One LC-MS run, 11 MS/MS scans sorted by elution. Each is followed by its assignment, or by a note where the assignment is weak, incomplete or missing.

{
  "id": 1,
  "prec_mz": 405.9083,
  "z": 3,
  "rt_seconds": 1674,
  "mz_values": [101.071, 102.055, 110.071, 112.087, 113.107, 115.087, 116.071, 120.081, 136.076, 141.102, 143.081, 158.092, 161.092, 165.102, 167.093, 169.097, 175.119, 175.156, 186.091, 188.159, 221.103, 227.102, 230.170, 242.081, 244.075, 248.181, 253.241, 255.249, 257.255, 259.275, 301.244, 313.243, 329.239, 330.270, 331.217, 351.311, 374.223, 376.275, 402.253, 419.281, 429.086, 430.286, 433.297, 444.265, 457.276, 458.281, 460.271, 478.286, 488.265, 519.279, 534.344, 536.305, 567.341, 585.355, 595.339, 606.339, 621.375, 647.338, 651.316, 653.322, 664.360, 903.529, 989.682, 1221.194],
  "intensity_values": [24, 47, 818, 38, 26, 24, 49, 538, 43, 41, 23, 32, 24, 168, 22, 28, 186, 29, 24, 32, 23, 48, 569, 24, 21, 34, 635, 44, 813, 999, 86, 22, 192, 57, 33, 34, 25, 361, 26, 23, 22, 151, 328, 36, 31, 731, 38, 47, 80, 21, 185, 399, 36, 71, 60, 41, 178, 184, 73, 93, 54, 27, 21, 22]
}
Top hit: (+229.16)-VEHSTGK(+229.16), 90%
Fragment matches: 376.275 (y1); 433.297 (y2); 534.344 (y3); 621.375 (y4); 329.239 (b1); 458.281 (b2); 595.339 (b3); 664.360 (b4-H2O); 301.244 (a1); 430.286 (a2); 567.341 (a3); 102.055 (immonium E); 110.071 (immonium H); 230.170 (cleaved tag)

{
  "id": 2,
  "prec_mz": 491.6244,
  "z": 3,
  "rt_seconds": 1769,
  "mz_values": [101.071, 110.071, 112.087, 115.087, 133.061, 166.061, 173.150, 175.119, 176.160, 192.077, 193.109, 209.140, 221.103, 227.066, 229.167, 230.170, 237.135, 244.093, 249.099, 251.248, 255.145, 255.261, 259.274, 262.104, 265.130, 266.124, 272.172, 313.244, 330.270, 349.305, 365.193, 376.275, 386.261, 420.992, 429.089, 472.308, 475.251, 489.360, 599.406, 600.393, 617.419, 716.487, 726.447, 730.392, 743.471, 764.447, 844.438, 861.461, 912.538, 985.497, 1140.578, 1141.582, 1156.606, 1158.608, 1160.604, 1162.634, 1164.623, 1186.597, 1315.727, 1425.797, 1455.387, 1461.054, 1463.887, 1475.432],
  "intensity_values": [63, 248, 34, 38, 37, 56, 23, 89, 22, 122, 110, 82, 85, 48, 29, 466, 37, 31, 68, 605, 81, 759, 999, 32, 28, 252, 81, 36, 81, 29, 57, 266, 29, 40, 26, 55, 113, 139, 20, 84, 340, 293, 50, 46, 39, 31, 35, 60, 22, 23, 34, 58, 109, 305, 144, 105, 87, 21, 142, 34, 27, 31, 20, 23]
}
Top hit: (+42.01)-SDQK(+229.16)NK(+229.16)PR, 75%; else anything else, 25%
Fragment matches: 175.119 (y1); 272.172 (y2); 743.471 (y4); 730.392 (b4); 844.438 (b5); 255.145 (y2-NH3); 726.447 (y4-NH3); 227.066 (b2-H2O); 101.071 (immonium Q); 112.087 (immonium R-NH3); 230.170 (cleaved tag)

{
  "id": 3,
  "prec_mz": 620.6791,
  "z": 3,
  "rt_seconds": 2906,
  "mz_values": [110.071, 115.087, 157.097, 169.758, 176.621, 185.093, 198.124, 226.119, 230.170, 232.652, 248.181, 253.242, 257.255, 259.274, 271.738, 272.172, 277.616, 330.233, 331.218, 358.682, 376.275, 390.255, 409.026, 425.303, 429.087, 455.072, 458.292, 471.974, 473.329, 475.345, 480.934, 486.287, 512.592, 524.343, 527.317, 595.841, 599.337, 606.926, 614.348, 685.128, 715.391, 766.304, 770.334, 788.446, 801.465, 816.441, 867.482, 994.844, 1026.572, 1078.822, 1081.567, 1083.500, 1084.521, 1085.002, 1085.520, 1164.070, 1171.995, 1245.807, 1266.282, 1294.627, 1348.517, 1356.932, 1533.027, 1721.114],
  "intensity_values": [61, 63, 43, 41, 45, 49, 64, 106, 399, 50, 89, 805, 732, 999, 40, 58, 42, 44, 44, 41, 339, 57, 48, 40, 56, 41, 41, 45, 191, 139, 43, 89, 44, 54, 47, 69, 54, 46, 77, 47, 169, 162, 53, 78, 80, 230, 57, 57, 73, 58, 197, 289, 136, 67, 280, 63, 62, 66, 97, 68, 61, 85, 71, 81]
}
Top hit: (+229.16)-QQQTTPQSTASPK(+229.16), 85%; else anything else, 15%
Fragment matches: 376.275 (y1); 473.329 (y2); 486.287 (b2); 614.348 (b3); 715.391 (b4); 816.441 (b5); 272.172 (y3-NH3++); 801.465 (y6-H2O); 1026.572 (y8-H2O); 330.233 (a1); 458.292 (a2); 788.446 (a5); 230.170 (cleaved tag)

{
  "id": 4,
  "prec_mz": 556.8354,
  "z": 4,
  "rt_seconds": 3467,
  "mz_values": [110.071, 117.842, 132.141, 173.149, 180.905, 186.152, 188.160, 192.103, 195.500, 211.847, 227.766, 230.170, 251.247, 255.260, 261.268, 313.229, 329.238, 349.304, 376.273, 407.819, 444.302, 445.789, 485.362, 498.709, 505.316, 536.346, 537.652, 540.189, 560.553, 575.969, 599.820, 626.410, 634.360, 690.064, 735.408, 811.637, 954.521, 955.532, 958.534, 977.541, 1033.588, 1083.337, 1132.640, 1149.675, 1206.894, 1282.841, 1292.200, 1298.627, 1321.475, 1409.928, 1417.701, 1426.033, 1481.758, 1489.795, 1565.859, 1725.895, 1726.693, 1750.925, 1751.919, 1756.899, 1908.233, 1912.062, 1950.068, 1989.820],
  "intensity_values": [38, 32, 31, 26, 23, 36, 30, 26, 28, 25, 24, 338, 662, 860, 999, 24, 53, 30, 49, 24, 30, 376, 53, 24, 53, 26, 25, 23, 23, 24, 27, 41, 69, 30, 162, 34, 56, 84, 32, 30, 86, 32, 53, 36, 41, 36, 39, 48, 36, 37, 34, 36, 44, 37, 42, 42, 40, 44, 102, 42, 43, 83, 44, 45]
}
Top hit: (+229.16)-K(+229.16)SETEVK(+229.16)TEEK(+229.16), 90%
Fragment matches: 376.273 (y1); 505.316 (y2); 634.360 (y3); 735.408 (y4); 1033.588 (b5); 1132.640 (b6); 230.170 (cleaved tag)

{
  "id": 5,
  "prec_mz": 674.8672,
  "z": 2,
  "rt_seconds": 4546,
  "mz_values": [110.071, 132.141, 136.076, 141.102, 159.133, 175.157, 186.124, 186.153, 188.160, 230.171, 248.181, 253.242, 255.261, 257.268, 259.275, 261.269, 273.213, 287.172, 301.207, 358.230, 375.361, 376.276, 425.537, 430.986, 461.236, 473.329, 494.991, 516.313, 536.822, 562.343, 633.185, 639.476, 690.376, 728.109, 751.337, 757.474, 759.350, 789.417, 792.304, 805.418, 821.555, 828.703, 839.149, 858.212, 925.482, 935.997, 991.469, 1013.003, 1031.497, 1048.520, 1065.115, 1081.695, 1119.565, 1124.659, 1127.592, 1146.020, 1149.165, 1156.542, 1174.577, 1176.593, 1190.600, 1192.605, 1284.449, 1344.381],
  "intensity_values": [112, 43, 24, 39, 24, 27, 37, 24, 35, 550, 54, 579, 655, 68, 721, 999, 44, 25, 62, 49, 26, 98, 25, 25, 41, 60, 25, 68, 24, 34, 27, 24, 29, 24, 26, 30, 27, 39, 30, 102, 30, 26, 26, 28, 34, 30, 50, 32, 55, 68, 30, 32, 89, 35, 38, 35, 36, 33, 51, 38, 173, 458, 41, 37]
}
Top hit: (+229.16)-AGWENGEK(+229.16), 40%; else anything else, 60%
Fragment matches: 376.276 (y1); 562.343 (y3); 805.418 (y5); 1048.520 (y7); 301.207 (b1); 358.230 (b2); 1031.497 (y7-NH3); 273.213 (a1); 516.313 (a3); 230.171 (cleaved tag)

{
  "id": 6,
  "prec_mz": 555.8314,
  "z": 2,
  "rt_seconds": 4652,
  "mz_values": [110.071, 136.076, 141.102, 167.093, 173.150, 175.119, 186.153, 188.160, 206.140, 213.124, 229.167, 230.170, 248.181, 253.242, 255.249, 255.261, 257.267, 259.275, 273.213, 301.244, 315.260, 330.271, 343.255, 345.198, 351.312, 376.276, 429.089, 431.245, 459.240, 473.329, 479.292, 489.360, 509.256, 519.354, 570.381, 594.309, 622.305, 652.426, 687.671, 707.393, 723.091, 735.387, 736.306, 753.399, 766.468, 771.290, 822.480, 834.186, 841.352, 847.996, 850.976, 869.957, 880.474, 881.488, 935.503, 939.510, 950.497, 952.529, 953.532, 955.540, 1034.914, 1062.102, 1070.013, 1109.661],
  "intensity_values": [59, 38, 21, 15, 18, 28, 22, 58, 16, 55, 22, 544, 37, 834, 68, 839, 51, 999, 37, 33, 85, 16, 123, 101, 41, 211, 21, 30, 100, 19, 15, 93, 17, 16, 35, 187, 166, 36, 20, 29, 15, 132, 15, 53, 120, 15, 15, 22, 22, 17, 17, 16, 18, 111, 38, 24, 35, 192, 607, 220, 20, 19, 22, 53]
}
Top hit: not identified

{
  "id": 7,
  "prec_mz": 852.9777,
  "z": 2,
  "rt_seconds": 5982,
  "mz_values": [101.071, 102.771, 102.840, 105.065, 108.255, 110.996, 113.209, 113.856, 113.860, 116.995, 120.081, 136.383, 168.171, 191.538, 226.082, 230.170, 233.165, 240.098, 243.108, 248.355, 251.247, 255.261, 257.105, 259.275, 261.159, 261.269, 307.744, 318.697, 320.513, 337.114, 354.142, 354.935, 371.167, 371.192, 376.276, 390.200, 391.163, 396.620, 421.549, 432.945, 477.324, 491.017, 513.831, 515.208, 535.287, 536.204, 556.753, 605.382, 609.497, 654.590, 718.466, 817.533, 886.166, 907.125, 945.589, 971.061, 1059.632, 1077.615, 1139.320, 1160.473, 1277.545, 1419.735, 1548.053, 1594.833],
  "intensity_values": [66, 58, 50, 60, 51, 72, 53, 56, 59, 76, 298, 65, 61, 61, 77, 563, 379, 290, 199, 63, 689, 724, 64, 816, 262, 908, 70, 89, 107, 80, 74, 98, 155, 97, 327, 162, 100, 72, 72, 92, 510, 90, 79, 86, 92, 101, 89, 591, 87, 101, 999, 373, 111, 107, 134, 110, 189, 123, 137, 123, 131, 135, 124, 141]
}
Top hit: unidentified

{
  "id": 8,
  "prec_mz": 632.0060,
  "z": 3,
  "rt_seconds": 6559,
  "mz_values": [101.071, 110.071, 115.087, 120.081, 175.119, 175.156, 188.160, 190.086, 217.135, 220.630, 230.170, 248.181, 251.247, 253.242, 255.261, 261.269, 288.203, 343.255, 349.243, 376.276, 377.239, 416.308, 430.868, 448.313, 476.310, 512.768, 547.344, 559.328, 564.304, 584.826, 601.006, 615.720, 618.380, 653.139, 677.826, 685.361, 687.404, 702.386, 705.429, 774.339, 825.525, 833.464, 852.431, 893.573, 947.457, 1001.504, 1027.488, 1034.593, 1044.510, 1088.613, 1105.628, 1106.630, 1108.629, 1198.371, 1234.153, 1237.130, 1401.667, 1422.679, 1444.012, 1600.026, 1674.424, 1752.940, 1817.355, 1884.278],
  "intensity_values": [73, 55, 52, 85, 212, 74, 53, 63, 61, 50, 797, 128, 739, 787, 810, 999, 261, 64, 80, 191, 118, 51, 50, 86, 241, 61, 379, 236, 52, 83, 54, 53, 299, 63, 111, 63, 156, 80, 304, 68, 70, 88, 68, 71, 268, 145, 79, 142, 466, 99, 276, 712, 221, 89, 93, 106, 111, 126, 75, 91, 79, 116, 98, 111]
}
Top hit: (+229.16)-FVAASQPFDREEIR, 98%
Fragment matches: 175.119 (y1); 288.203 (y2); 702.386 (y5); 377.239 (b1); 476.310 (b2); 547.344 (b3); 618.380 (b4); 833.464 (b6); 685.361 (y5-NH3); 947.457 (y7-NH3); 1044.510 (y8-NH3); 1401.667 (y12-NH3); 687.404 (b5-H2O); 349.243 (a1); 448.313 (a2); 774.339 (int. PFDREE); 101.071 (immonium Q); 120.081 (immonium F); 230.170 (cleaved tag)

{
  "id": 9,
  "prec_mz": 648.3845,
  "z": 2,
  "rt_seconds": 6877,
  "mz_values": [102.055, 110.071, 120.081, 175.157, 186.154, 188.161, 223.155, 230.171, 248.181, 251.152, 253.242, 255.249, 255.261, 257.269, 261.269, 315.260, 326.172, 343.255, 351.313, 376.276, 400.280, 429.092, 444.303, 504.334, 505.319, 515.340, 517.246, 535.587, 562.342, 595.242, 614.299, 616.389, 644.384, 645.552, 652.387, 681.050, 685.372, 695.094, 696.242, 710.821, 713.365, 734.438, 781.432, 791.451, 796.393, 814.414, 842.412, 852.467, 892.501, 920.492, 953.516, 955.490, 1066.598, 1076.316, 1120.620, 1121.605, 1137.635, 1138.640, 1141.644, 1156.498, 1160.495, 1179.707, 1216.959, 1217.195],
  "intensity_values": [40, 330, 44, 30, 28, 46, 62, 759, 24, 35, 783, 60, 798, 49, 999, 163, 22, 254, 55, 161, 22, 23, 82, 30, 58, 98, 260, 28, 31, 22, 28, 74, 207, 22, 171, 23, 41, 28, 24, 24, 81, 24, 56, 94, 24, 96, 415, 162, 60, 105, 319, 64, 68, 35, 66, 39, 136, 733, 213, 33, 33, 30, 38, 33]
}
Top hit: (+229.16)-LTAEFEK(+229.16), 90%
Fragment matches: 376.276 (y1); 505.319 (y2); 652.387 (y3); 781.432 (y4); 852.467 (y5); 953.516 (y6); 343.255 (b1); 444.303 (b2); 515.340 (b3); 644.384 (b4); 791.451 (b5); 920.492 (b6); 315.260 (a1); 616.389 (a4); 892.501 (a6); 102.055 (immonium E); 120.081 (immonium F); 230.171 (cleaved tag)

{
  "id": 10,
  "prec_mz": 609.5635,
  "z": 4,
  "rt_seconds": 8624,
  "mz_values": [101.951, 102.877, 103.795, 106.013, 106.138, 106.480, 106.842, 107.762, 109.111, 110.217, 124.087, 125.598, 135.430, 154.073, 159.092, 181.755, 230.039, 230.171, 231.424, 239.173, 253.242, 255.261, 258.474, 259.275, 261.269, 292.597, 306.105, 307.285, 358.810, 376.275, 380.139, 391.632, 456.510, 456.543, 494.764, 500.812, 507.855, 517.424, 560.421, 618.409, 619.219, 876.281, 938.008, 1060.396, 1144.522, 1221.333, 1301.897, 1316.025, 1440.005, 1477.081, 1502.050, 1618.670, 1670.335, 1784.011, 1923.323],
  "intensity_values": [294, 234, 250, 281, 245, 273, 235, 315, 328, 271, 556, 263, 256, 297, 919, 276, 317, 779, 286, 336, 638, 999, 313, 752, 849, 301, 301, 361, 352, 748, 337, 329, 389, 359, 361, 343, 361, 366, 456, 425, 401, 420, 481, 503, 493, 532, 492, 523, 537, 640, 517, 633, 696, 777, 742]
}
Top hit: not identified

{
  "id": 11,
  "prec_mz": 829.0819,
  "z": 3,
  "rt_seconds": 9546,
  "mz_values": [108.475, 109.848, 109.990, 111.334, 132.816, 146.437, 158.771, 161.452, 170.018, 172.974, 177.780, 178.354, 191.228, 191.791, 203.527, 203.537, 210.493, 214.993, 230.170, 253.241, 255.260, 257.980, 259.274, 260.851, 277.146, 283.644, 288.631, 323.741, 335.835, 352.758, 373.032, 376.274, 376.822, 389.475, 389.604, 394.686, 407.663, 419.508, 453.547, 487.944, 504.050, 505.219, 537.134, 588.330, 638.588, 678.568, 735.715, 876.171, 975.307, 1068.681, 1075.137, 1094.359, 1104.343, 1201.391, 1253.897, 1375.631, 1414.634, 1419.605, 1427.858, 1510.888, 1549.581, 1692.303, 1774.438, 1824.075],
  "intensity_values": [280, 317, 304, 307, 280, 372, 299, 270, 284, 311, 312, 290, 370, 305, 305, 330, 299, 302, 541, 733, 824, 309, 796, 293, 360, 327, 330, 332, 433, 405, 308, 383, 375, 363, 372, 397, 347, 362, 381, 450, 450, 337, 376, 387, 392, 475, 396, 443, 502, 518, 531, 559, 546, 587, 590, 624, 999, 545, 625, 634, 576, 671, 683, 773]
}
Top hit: unidentified

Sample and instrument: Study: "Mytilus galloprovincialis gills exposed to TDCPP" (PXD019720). The sample was sourced from Mytilus galloprovincialis. The sample: run type: fraction series; material: gills; mixed conditions: control, solvent control (acetone) and TDCPP 10 µg/L at 7 and 28 days; extract: high pH reversed-phase peptide fraction; fraction: fraction 4. Digestion of the proteins employed trypsin. The spectra were recorded on LTQ Orbitrap Elite.